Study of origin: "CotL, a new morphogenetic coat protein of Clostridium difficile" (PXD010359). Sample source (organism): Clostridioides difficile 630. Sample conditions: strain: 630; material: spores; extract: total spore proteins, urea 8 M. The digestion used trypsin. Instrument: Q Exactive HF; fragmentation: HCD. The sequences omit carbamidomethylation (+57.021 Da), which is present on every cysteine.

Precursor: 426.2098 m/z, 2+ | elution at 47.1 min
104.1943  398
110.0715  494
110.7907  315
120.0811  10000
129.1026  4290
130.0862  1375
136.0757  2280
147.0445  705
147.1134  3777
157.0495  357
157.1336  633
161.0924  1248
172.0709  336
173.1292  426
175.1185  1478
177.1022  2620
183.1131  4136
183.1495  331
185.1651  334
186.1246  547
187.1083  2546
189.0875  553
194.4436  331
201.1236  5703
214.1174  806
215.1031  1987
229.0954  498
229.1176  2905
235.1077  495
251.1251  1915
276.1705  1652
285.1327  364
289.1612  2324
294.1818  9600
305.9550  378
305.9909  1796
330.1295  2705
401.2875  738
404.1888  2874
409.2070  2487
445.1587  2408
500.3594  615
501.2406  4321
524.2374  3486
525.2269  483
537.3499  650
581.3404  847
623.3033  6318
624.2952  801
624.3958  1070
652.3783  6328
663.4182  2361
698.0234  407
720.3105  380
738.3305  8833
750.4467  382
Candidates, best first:
1) LDVDDFK (prob. 0.99)
Modifications: none; Molecular formula: C38H58N8O14; Theoretical neutral mass: 850.4072 Da; Intensity explained: 59%; Cleavages seen: 6 of 6; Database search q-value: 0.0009; From protein: Radical SAM domain-containing protein (CD630_07130, Q189Q5); Protein positions: 499-505; Protein's organism: Clostridioides difficile; Measured neutral mass: 850.405 Da
Fragment annotation: 147.11 = y_1; 294.18 = y_2; 409.21 = y_3; 524.24 = y_4; 623.30 = y_5; 738.33 = y_6; 229.12 = b_2; 129.10 = y_1-H2O; 130.09 = y_1-NH3; 276.17 = y_2-H2O; 720.31 = y_6-H2O; 201.12 = a_2; 187.11 = internal DV-CO; 215.10 = internal DV; 330.13 = internal DVD; 445.16 = internal DVDD; 120.08 = Imm-F